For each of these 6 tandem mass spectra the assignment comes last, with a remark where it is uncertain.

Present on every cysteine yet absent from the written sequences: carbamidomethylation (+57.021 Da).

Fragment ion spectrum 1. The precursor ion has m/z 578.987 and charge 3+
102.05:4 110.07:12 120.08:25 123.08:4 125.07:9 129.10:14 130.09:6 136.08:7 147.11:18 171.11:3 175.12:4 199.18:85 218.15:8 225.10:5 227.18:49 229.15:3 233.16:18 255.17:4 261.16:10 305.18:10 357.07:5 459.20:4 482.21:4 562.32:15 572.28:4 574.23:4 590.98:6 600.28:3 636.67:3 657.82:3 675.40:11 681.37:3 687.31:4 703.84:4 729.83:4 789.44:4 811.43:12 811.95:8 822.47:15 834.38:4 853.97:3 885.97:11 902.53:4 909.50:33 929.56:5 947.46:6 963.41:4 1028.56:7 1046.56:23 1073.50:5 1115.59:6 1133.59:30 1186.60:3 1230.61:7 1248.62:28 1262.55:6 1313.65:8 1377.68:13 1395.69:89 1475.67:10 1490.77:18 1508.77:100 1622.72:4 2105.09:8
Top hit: LLIFDSHSFLGSLSAK (75%)
Observed mass: 1733.939 Da
Explained peaks: 147.11 y1 +K, 218.15 y2 +A, 305.18 y3 +S, 562.32 y6 +GSL, 675.40 y7 +L, 822.47 y8 +F, 909.50 y9 +S, 1046.56 y10 +H, 1133.59 y11 +S, 1248.62 y12 +D, 1395.69 y13 +F, 1508.77 y14 +I, 811.43 y15^2 +L, 227.18 b2 +LL, 129.10 y1-H2O, 130.09 y1-NH3, 1028.56 y10-H2O, 1115.59 y11-H2O, 1230.61 y12-H2O, 1377.68 y13-H2O, 1490.77 y14-H2O, 199.18 a2, 171.11 int. LG, 225.10 int. SH, 233.16 int. IF-CO, 261.16 int. IF, 459.20 int. SHSF, 110.07 Imm-H, 120.08 Imm-F

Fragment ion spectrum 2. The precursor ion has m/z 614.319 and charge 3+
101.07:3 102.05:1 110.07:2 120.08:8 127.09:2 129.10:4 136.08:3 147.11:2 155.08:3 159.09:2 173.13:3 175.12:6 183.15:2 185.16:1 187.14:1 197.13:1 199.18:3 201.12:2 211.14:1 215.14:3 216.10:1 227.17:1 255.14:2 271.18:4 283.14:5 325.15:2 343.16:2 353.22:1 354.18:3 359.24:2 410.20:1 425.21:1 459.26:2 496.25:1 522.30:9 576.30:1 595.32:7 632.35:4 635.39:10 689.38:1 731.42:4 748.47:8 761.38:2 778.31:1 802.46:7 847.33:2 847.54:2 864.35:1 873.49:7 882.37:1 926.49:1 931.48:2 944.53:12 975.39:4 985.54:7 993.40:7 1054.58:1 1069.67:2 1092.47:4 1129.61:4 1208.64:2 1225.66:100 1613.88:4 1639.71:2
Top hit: FYHNTDSQVLLYLAR at M+1 (99%)
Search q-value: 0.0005 | Observed mass: 1839.935 Da (M+1 peak) | Order not shown by the fragments: F1-D6, S7-Q8, L13-A14
Explained peaks: 175.12 y1 +R, 359.24 y3 +LA, 522.30 y4 +Y, 635.39 y5 +L, 748.47 y6 +L, 847.54 y7 +V, 778.31 b6, 993.40 b8 +SQ, 1092.47 b9 +V, 847.33 b7-H2O, 975.39 b8-H2O, 101.07 Imm-Q, 110.07 Imm-H, 120.08 Imm-F, 136.08 Imm-Y

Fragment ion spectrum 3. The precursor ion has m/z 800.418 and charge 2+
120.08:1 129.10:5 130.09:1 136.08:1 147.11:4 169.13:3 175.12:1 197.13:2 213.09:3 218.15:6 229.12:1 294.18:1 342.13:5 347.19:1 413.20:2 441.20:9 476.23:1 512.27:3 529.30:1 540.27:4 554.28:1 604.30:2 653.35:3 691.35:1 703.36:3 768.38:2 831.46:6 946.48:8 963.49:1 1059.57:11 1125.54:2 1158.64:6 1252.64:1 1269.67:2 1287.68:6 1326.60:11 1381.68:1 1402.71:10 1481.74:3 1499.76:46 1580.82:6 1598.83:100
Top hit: VPDEVIDKVQEEAK at M+1 (99%)
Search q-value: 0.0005 | Observed mass: 1598.821 Da (M+1 peak) | Order not shown by the fragments: none
Explained peaks: 147.11 y1 +K, 218.15 y2 +A, 347.19 y3 +E, 476.23 y4 +E, 604.30 y5 +Q, 703.36 y6 +V, 831.46 y7 +K, 946.48 y8 +D, 1059.57 y9 +I, 1158.64 y10 +V, 1287.68 y11 +E, 1402.71 y12 +D, 1499.76 y13 +P, 197.13 b2 +VP, 441.20 b4 +DE, 540.27 b5 +V, 653.35 b6 +I, 768.38 b7 +D, 1252.64 b11, 1381.68 b12 +E, 691.35 b12^2, 129.10 y1-H2O, 130.09 y1-NH3, 1269.67 y11-H2O, 1481.74 y13-H2O, 169.13 a2, 413.20 a4, 512.27 a5, 1598.83 p, 213.09 int. PD, 229.12 int. EV, 342.13 int. PDE, 554.28 int. PDEVI

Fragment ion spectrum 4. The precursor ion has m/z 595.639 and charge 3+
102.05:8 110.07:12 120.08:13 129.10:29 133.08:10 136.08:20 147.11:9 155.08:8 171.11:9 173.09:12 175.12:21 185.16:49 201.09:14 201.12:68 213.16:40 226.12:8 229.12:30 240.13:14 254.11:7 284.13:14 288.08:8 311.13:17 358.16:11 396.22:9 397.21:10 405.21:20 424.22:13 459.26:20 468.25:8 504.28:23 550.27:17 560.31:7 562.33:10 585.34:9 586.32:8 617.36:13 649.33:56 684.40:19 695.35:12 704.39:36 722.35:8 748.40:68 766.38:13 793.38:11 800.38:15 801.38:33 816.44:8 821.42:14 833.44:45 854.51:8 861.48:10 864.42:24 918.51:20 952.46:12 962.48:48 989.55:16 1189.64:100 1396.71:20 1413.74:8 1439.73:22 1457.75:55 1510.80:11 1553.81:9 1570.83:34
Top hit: ELHDNIAAVNFTPQSK at M+1 (90%)
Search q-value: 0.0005 | Observed mass: 1783.895 Da (M+1 peak) | Order not shown by the fragments: E1-I6, N10-F11, P13-S15
Explained peaks: 147.11 y1 +K, 459.26 y4 +PQS, 560.31 y5 +T, 821.42 y7 +NF, 722.35 b6, 793.38 b7 +A, 864.42 b8 +A, 129.10 y1-H2O, 173.09 y3-NH3^2, 102.05 a1, 110.07 Imm-H, 120.08 Imm-F

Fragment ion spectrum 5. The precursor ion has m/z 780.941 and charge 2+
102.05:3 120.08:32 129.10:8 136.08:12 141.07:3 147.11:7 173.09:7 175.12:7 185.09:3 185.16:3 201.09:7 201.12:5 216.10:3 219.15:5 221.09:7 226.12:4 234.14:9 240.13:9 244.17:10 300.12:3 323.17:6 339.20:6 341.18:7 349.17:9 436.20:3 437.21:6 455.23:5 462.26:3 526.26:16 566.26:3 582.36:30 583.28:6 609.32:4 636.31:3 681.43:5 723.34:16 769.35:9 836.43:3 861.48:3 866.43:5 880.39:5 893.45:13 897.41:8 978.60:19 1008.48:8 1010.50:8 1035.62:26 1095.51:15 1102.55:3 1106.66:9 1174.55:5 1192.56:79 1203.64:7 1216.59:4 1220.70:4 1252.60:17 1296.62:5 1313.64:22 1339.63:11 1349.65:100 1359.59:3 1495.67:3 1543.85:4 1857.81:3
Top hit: [Delta:H(2)C(2)]-GGVTNAGPVTVPQLPK (85%)
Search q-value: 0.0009 | Observed mass: 1559.867 Da | Order not shown by the fragments: G1-G2, P8-T10, P12-L14
Explained peaks: 147.11 y1 +K, 244.17 y2 +P, 582.36 y5 +PQL, 681.43 y6 +V, 978.60 y9 +PVT, 1035.62 y10 +G, 1106.66 y11 +A, 1220.70 y12 +N, 141.07 b2 +[Delta:H(2)C(2)]-GG, 240.13 b3 +V, 341.18 b4 +T, 455.23 b5 +N, 526.26 b6 +A, 583.28 b7 +G, 129.10 y1-H2O, 323.17 b4-H2O, 437.21 b5-H2O, 566.26 b7-NH3, 226.12 int. AGP, 339.20 int. PQL

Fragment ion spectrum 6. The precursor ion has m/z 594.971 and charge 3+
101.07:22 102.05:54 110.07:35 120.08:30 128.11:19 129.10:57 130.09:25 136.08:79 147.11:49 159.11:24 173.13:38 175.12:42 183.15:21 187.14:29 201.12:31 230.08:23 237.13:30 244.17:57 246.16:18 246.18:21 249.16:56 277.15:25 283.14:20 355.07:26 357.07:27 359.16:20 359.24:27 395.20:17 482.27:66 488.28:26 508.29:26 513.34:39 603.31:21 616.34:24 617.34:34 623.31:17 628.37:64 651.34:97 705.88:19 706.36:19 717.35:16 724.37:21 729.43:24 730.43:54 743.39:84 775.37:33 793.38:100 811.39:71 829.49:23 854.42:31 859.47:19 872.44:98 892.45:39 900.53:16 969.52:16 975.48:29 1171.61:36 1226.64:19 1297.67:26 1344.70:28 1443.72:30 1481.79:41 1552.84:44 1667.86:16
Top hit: NDAALAHDKSELEQLK at M+1 (75%)
Observed mass: 1781.891 Da (M+1 peak)
Explained peaks: 147.11 y1 +K, 1226.64 y10, 1297.67 y11 +A, 705.88 y12^2 +L, 1481.79 y13 +A, 1552.84 y14 +A, 1667.86 y15 +D, 230.08 b2 +ND, 129.10 y1-H2O, 130.09 y1-NH3, 101.07 Imm-Q, 102.05 Imm-E, 110.07 Imm-H

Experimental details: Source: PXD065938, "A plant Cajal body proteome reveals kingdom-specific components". In terms of species, the sample is from Nicotiana benthamiana. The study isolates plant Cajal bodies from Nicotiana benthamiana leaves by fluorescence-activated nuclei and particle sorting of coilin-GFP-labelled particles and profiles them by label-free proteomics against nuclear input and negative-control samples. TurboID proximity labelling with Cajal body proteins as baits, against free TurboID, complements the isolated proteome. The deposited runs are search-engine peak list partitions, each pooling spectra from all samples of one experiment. Digestion enzyme: trypsin. The software merged each recognised isotope cluster into one peak at charge 1.